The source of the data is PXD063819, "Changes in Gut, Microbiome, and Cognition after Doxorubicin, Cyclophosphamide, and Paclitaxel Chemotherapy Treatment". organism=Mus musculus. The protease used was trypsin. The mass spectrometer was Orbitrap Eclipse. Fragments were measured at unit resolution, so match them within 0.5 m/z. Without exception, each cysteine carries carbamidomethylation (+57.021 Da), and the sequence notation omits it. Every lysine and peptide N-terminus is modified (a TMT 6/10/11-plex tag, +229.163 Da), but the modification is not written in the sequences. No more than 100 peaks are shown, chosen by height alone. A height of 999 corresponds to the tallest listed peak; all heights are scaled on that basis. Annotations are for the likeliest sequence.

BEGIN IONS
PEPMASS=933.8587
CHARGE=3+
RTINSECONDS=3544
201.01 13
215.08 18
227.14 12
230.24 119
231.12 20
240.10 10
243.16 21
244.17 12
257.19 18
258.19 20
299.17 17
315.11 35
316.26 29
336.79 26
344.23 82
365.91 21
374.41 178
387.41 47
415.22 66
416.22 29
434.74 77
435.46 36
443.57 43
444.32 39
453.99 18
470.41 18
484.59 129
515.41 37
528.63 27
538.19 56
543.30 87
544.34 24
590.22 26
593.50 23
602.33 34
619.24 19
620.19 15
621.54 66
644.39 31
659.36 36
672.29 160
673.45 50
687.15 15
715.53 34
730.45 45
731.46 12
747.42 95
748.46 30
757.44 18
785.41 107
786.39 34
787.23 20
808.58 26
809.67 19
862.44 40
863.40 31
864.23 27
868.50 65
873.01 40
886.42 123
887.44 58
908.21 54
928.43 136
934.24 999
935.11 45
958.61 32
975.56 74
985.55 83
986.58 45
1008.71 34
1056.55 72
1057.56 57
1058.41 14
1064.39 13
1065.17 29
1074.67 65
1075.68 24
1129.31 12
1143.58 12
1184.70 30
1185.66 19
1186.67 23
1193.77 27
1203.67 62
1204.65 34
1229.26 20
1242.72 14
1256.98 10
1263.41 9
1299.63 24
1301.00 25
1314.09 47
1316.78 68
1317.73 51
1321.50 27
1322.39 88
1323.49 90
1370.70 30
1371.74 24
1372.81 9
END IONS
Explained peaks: 344.23 -> b1, 374.41 -> y4²⁺, 415.22 -> b2, 543.30 -> b3, 544.34 -> b3+i, 619.24 -> y3, 621.54 -> b10²⁺, 644.39 -> a4, 672.29 -> b4, 673.45 -> b4+i, 715.53 -> y10²⁺, 730.45 -> y4-NH3, 731.46 -> y4-NH3+i, 747.42 -> y4, 748.46 -> y4+i, 757.44 -> a5, 785.41 -> b5, 786.39 -> b5+i, 808.58 -> y12²⁺, 862.44 -> y5, 868.50 -> b6-H2O, 886.42 -> b6, 887.44 -> b6+i, 908.21 -> y14²⁺, 975.56 -> y6, 985.55 -> b7, 986.58 -> b7+i, 1056.55 -> b8, 1074.67 -> y7, 1075.68 -> y7+i, 1129.31 -> y18²⁺, 1184.70 -> b9, 1185.66 -> b9+i, 1186.67 -> y8-NH3, 1203.67 -> y8, 1204.65 -> y8+i, 1316.78 -> y9, 1317.73 -> y9+i, 1370.70 -> b11, 1371.74 -> b11+i
Putative peptide: NAQELTVAQGEILEVLDQSKR
P(correct): 99%
Competing matches: none found
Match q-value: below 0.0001
From protein: Epidermal growth factor receptor kinase substrate 8-like protein 3 (Eps8l3, Q91WL0)
Position in protein: 472-492
Precursor neutral mass: 2798.554 Da
Order not fixed by the main ion series: S19-R21